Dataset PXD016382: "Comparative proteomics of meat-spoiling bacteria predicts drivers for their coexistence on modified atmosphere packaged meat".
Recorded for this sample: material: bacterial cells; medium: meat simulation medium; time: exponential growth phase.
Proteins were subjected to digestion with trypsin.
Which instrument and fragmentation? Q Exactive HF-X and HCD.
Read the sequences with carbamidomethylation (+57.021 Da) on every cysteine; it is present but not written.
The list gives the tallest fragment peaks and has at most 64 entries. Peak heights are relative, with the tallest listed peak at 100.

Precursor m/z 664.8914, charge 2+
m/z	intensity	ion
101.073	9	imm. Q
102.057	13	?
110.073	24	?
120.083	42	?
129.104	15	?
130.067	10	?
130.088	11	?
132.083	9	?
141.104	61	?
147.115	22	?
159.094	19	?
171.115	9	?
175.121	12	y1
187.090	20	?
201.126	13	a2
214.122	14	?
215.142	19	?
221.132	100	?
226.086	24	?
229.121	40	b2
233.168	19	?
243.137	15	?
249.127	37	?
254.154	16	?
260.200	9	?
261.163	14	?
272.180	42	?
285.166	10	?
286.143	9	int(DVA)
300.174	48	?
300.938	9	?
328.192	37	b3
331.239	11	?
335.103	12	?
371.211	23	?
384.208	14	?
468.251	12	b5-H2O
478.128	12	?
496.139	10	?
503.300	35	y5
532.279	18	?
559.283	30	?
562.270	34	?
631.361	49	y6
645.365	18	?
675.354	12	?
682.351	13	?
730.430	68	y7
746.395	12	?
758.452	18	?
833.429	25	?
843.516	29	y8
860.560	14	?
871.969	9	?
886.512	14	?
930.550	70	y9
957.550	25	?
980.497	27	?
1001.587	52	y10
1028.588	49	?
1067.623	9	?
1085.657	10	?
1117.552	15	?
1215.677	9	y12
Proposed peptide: LDVASLVQGTGIR (confidence 0.99)
Mods: none; Formula: C57H101N17O19; Theoretical neutral mass: 1327.7460 Da; Mass error: +16.8 ppm; Backbone bonds with an ion: 9 of 12; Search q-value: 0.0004; Order not fixed by the main ion series: G9-I12
Looks chimeric with: LWAAQLINAAEK/2 at m/z 664.38, with y1 147.115, b2 300.174, b3 371.211, y5 532.279, y6 645.365, y7 758.452, y8 886.512, y9 957.550, y10 1028.588